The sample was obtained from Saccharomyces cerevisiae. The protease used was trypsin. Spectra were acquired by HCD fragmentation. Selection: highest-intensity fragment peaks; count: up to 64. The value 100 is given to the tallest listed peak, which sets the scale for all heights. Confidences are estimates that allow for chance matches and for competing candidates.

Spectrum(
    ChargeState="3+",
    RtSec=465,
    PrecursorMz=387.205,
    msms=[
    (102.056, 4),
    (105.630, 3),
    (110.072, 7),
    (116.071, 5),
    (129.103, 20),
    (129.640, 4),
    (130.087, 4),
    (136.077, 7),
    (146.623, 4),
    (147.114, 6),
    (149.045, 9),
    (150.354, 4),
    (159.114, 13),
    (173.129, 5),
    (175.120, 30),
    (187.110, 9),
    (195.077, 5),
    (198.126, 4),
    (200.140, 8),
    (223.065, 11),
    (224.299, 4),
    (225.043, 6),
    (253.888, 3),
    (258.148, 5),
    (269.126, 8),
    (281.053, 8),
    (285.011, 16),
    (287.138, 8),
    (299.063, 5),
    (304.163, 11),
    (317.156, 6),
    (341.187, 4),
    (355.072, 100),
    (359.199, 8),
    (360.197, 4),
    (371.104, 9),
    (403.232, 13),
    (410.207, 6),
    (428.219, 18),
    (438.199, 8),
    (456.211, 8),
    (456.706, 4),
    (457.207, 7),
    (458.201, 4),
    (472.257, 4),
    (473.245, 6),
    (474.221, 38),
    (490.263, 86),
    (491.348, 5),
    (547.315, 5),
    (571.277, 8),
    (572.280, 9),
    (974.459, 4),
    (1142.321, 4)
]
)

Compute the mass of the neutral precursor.
That works out to 1158.593 Da: (m/z − 1.00728) × 3.

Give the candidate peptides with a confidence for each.
KETDPVSVER
ID confidence: high
Runners-up: nothing close

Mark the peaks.
175.120 y_1, 304.163 y_2, 403.232 y_3, 490.263 y_4, 258.148 b_2, 359.199 b_3, 474.221 b_4, 571.277 b_5, 287.138 y_2-NH3, 472.257 y_4-H2O, 341.187 b_3-H2O, 456.211 b_4-H2O, 102.056 immonium E

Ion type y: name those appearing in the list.
y1, y2, y3 and y4.

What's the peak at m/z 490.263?
The annotation at m/z 490.263 is y_4, which stands for the last 4 residues (SVER), charge 1+.

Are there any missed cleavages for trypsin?
1 found, after K1.

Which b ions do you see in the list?
b2, b3, b4 and b5.